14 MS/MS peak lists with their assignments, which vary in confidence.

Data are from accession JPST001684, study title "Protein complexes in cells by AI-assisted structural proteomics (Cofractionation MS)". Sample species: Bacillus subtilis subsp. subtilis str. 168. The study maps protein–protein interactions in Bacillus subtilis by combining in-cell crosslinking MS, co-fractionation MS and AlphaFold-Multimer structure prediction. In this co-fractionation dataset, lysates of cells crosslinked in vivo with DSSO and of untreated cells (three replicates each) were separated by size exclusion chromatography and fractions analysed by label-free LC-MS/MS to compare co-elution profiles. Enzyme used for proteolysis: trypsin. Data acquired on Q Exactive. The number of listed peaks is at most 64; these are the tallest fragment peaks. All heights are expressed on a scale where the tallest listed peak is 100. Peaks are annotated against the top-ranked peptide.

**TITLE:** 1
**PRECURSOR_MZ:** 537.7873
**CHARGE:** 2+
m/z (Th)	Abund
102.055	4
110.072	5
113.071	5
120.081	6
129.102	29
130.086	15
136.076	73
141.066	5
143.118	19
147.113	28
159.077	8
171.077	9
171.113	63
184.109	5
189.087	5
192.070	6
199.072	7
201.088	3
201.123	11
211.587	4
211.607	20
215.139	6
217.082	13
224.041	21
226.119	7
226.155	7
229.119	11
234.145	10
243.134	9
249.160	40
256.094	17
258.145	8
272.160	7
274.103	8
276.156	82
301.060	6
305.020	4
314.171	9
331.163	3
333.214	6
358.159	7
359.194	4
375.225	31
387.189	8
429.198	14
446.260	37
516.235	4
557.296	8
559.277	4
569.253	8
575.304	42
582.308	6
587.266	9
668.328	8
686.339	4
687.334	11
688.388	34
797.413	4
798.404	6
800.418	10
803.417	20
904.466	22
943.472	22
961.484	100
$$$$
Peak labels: no assignments
Likeliest peptide: unknown

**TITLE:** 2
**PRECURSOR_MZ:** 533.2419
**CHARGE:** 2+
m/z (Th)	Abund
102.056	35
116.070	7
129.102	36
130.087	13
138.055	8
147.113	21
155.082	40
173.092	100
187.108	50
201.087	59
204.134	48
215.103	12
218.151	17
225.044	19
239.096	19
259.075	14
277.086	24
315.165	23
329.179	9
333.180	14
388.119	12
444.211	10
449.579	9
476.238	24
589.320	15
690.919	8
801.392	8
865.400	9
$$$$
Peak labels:
ion	m/z
y1	147.113
y2	204.134
y3	333.180
y4	476.238
y5	589.320
y7	865.400
b2	201.087
y1-H2O	129.102
y1-NH3	130.087
y2-NH3	187.108
y3-H2O	315.165
a2	173.092
internal EM(ox)-H2O	259.075
internal EM(ox)	277.086
E immonium	102.056
Likeliest peptide: AEEM(ox)IE(me)EGK (prob. 85%)
From protein: Transaldolase (tal, P19669)
Residues: 64-72

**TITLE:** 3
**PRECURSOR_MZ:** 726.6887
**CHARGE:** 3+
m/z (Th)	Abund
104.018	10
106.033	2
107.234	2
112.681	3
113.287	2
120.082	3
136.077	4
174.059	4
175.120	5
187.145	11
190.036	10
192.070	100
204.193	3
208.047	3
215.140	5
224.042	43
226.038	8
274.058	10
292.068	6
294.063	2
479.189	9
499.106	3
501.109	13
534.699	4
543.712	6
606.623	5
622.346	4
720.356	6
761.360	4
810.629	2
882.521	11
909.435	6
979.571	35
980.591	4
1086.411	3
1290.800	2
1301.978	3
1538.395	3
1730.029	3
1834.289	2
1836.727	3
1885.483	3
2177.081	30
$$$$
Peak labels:
ion	m/z
y1	175.120
y8	882.521
y9	979.571
y16^2	909.435
b6	761.360
b8^2	479.189
b9	1086.411
b9^2	543.712
b9-H2O^2	534.699
F immonium	120.082
Likeliest peptide: VFNREDGDELPPGVNQLVR + an aluminium ion in place of three protons (+23.958 Da) (site open) (prob. 40%)

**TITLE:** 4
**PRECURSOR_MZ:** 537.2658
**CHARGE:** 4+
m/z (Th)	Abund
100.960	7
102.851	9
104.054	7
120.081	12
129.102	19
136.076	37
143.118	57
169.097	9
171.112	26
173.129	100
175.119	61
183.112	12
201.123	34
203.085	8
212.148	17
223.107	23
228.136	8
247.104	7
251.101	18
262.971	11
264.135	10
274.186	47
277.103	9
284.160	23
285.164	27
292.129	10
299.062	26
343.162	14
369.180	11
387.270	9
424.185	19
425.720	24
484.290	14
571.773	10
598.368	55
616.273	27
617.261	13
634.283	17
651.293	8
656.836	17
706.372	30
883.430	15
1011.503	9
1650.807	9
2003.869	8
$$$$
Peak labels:
ion	m/z
y1	175.119
y2	274.186
y3	387.270
y5	598.368
y6^2	369.180
y7^2	425.720
y9^2	571.773
b2	292.129
b5	634.283
y4-NH3	484.290
b5-H2O	616.273
b5-NH3	617.261
a2	264.135
internal LND	343.162
Y immonium	136.076
Likeliest peptide: QYLNDLGISYEIDPNLVR + an aluminium ion in place of three protons (+23.958 Da) (site open) (prob. 90%)
From protein: Histidine--tRNA ligase (hisS, O32039)
Residues: 241-258

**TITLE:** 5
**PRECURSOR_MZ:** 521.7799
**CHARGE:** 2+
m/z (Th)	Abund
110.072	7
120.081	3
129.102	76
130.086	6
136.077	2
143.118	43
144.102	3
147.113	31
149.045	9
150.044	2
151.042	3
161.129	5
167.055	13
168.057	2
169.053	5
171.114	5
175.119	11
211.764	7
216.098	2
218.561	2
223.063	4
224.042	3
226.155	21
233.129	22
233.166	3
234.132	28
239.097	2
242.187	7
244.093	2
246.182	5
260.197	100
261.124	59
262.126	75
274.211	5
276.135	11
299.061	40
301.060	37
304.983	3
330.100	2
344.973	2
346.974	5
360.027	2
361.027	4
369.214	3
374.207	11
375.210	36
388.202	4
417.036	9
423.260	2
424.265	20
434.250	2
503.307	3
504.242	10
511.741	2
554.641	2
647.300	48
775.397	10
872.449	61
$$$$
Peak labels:
ion	m/z
y1	175.119
y4	504.242
y5	647.300
y6	775.397
y6^2	388.202
y7	872.449
b2	171.114
a2	143.118
internal PKE(me)	369.214
Likeliest peptide: GIPKE(me)EAER (prob. 85%)
From protein: Iron-sulfur cluster assembly protein SufD (sufD, O32165)
Residues: 397-405

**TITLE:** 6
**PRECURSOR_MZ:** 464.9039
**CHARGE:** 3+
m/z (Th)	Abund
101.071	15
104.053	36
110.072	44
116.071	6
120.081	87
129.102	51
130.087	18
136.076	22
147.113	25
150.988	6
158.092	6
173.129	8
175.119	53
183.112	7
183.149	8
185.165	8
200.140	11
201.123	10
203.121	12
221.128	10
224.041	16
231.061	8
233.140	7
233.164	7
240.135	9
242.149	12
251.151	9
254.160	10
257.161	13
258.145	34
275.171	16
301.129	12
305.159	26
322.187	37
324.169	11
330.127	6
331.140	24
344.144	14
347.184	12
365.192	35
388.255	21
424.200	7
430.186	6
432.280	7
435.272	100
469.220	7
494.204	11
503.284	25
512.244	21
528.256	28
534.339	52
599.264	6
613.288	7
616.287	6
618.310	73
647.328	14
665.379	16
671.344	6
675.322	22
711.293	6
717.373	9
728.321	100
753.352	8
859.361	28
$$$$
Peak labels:
ion	m/z
y1	175.119
y2	322.187
y3	435.272
y4	534.339
y5	665.379
b2	254.160
b4	512.244
b5	613.288
b6	728.321
b7	859.361
b7^2	430.186
y1-NH3	158.092
y2-NH3	305.159
b6-NH3	711.293
M immonium	104.053
F immonium	120.081
Likeliest peptide: RPE(me)DTDMVIFR (prob. 35%) or RPED(me)TDMVIFR (prob. 35%) or R(me)PEDTDMVIFR (prob. 20%)
From protein: Isocitrate dehydrogenase [NADP] (icd, P39126)
Residues: 134-144

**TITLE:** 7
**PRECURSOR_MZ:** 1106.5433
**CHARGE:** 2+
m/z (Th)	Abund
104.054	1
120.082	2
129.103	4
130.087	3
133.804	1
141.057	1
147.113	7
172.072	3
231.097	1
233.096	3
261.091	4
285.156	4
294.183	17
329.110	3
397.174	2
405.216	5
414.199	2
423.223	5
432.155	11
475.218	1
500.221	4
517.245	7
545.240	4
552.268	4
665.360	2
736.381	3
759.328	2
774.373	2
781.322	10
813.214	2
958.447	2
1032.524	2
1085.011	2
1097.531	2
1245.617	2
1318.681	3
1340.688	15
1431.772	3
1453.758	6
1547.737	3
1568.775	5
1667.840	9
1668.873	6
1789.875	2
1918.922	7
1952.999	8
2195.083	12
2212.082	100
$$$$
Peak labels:
ion	m/z
y1	147.113
y2	294.183
y3	423.223
y4	552.268
y5	665.360
y6	736.381
y8	958.447
y12	1340.688
y13	1453.758
y14	1568.775
y15	1667.840
b2	261.091
b4	432.155
b5	545.240
b7	759.328
b15	1547.737
b17	1789.875
b18	1918.922
y1-H2O	129.103
y1-NH3	130.087
y3-H2O	405.216
y19-NH3^2	1032.524
a2	233.096
a5	517.245
prec-H2O^2	1097.531
prec	2212.082
internal NG	172.072
internal NGI	285.156
internal ENGI	414.199
M immonium	104.054
F immonium	120.082
Likeliest peptide: MENGIVDLPATLAEALEEFK + a sodium ion in place of a proton (+21.982 Da) (site open) (prob. 90%)
From protein: Glutamine synthetase (glnA, P12425)
Residues: 381-400

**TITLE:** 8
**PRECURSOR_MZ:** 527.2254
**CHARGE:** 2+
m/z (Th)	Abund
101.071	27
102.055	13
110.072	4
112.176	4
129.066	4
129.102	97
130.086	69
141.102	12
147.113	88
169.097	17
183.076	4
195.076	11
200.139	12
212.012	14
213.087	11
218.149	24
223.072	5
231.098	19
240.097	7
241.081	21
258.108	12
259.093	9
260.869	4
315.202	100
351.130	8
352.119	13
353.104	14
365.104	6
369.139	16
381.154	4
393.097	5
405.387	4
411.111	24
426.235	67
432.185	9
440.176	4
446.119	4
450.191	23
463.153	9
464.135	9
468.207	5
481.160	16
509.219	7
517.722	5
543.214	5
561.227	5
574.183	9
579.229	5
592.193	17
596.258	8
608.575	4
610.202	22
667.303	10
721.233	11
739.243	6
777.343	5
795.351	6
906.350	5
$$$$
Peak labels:
ion	m/z
y1	147.113
y2	218.149
y3	315.202
y4	468.207
y5	596.258
y6	667.303
y7	795.351
b2	259.093
b6	739.243
y1-H2O	129.102
y1-NH3	130.086
y2-H2O	200.139
y4-H2O	450.191
y5-NH3	579.229
y7-H2O	777.343
b2-H2O	241.081
b3-H2O	369.139
b4-H2O	440.176
b6-H2O	721.233
a1	102.055
a2	231.098
internal PA-CO	141.102
internal PA	169.097
internal EQ-H2O	240.097
internal EQ	258.108
internal AQE(al)	353.104
internal QAQE(al)	481.160
Q immonium	101.071
Likeliest peptide: EEQAQEPAK and an aluminium ion in place of three protons (+23.958 Da), position not fixed by the fragments (prob. 90%)
From protein: Dihydrolipoyllysine-residue acetyltransferase component of pyruvate dehydrogenase complex (pdhC, P21883)
Residues: 114-122

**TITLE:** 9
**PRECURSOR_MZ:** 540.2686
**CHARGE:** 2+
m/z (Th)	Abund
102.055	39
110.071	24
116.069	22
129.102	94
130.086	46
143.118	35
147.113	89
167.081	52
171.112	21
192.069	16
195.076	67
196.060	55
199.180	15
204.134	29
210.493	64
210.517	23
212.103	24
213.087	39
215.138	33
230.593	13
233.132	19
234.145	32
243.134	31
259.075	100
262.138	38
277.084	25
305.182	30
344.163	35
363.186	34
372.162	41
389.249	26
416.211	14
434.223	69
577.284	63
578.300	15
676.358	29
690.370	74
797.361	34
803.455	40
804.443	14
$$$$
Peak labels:
ion	m/z
y1	147.113
y2	262.138
y3	363.186
y4	434.223
y5	577.284
y6	690.370
y7	803.455
b2	277.084
y1-H2O	129.102
y1-NH3	130.086
y4-H2O	416.211
b2-CH4SO	213.087
b2-H2O	259.075
b3-H2O	372.162
a1	102.055
Likeliest peptide: EM(ox)ILE(me)ATDK (prob. 90%)
From protein: Fumarate hydratase class II (fumC, P07343)
Residues: 211-219

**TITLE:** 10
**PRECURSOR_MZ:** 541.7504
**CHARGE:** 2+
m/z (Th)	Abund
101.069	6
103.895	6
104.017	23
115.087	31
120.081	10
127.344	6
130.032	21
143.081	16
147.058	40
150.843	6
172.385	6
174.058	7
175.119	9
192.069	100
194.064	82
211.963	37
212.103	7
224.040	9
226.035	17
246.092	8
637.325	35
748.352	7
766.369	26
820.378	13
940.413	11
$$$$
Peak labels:
ion	m/z
y1	175.119
y5	637.325
y6	766.369
y7	940.413
b2	143.081
y6-H2O	748.352
a2	115.087
F immonium	120.081
Likeliest peptide: AAC[+71.0371]ETE[+14.0157]FAR (prob. 35%)

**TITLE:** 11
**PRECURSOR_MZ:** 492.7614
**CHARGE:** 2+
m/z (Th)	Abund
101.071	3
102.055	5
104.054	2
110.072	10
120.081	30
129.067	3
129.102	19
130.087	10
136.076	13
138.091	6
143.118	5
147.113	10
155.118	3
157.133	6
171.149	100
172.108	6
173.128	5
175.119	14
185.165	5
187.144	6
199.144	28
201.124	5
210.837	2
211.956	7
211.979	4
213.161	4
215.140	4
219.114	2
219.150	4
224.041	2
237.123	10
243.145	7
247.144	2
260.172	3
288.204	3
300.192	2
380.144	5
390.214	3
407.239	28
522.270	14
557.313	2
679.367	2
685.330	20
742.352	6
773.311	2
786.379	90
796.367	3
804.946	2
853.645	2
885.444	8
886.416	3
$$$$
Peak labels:
ion	m/z
y2	260.172
y3	407.239
y4	522.270
y5	685.330
y6	786.379
y7	885.444
b2	199.144
b3	300.192
y1-NH3	172.108
y2-NH3	243.145
y3-NH3	390.214
a2	171.149
internal VT-CO	173.128
internal VT	201.124
internal FA	219.114
internal TYD	380.144
F immonium	120.081
Y immonium	136.076
Likeliest peptide: VVTYDFAR(me) (prob. 70%)

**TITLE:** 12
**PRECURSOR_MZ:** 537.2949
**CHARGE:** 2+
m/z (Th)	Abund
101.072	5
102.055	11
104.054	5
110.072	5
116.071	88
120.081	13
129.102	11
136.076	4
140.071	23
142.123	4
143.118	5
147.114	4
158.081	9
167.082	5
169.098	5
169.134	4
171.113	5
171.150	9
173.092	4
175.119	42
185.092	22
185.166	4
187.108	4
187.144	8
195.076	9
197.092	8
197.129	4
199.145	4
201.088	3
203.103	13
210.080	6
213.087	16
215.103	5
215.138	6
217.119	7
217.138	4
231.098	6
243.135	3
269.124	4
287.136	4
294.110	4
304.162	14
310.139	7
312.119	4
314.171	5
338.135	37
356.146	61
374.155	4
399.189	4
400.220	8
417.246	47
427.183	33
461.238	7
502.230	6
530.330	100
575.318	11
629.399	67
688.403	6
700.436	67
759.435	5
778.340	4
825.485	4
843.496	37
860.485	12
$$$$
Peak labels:
ion	m/z
y1	175.119
y2	304.162
y3	417.246
y4	530.330
y5	629.399
y6	700.436
y7	843.496
b2	231.098
b3	374.155
y2-NH3	287.136
y3-NH3	400.220
y7-H2O	825.485
b2-H2O	213.087
b3-H2O	356.146
b4-H2O	427.183
a1	102.055
a2	203.103
internal AV-CO	143.118
internal AV	171.113
internal E(me)A-CO	187.108
internal E(me)A-H2O	197.092
internal E(me)A	215.103
internal LE-CO	215.138
internal LE	243.135
internal E(me)AV	314.171
Likeliest peptide: ETE(me)AVILER (prob. 90%)
From protein: Putative competence-damage inducible protein (cinA, P46323)
Residues: 242-250

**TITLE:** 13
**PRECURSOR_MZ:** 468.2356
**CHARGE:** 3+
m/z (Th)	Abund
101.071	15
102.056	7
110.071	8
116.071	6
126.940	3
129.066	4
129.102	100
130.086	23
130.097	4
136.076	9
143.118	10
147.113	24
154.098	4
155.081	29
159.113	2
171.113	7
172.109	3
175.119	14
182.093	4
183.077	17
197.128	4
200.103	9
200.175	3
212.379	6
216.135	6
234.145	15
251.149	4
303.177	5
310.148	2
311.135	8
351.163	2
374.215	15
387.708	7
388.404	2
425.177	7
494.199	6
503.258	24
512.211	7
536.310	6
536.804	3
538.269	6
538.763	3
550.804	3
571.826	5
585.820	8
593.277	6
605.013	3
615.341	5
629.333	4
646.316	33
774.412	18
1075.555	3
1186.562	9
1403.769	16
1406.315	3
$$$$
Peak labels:
ion	m/z
y1	175.119
y2	303.177
y3	374.215
y4	503.258
y5	646.316
y6	774.412
y6^2	387.708
y9^2	538.269
b2	200.103
y10-NH3	1186.562
b2-H2O	182.093
b2-NH3	183.077
b3-H2O	310.148
b3-NH3	311.135
b4-H2O	425.177
b5-H2O	512.211
a1	101.071
a2	172.109
E immonium	102.056
Likeliest peptide: QAQDSVKE(me)EAQR (prob. 85%)
From protein: Small ribosomal subunit protein uS2 (rpsB, P21464)
Residues: 75-86

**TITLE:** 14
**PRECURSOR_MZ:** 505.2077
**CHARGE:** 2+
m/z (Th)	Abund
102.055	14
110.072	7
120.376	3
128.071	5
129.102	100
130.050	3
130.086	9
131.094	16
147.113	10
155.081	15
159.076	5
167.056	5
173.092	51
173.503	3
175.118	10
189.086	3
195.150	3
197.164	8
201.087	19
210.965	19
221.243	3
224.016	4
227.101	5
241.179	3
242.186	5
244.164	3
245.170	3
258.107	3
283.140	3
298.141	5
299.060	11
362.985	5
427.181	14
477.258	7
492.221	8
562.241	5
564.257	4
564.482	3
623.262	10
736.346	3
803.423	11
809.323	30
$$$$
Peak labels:
ion	m/z
y1	175.118
y3	492.221
y4	623.262
y6	809.323
b2	201.087
b3	258.107
a2	173.092
E immonium	102.055
Likeliest peptide: AEGEMC[+71.0371]E[+14.0157]R (prob. 40%)